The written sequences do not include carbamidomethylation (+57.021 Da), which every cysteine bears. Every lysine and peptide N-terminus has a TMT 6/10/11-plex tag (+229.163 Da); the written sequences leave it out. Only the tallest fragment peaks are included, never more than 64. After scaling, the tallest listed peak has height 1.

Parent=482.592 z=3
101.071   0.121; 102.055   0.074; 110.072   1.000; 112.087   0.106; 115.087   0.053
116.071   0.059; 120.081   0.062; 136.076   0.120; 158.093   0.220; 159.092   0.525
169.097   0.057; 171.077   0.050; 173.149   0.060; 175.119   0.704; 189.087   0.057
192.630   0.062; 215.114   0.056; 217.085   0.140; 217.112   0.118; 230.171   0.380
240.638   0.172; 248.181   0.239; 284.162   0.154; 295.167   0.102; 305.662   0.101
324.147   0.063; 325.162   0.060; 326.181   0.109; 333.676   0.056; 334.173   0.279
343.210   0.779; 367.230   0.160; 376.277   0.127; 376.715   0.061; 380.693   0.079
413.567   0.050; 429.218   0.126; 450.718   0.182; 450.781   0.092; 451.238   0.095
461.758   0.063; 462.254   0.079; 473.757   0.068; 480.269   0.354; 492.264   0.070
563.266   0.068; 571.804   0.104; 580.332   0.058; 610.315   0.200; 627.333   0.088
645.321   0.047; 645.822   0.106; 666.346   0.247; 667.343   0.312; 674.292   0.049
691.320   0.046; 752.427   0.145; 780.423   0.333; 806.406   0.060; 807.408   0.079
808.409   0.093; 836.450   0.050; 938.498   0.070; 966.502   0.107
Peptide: HQDGLWHPAR
Chance of being right: 0.99
Mods: only the fixed ones
Bonds covered: 7 of 9
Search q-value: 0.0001
Protein's organism: Rattus norvegicus
Measured neutral mass: 1444.754 Da
Order not shown by the fragments: Q2-D3, P8-A9
Ions assigned: 175.119 y1 | 343.210 y3 | 480.269 y4 | 240.638 y4^2 | 666.346 y5 | 333.676 y5^2 | 836.450 y7 | 367.230 b1 | 610.315 b3 | 305.662 b3^2 | 667.343 b4 | 334.173 b4^2 | 780.423 b5 | 966.502 b6 | 158.093 y1-NH3 | 326.181 y3-NH3 | 752.427 a5 | 169.097 int(PA) | 324.147 int(WH) | 101.071 imm Q | 110.072 imm H | 112.087 imm R-NH3 | 159.092 imm W | 230.171 cleaved tag

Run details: The biological material was derived from Rattus norvegicus. The study asks how gonadotropin-releasing hormone (GnRH) stimulation changes protein abundance and protein phosphorylation in the rat adenohypophysis, in relation to FSH synthesis and secretion. Male rats received a GnRH analog (gonadorelin) or served as negative controls, three pooled replicates per group. Samples were TMT-labelled, combined, fractionated by high-pH HPLC and analysed for the proteome and an IMAC-enriched phosphoproteome. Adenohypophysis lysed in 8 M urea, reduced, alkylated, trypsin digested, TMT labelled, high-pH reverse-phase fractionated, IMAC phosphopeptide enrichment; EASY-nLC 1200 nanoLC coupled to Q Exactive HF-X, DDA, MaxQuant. Cleavage enzyme: trypsin. Peptides were fragmented with HCD.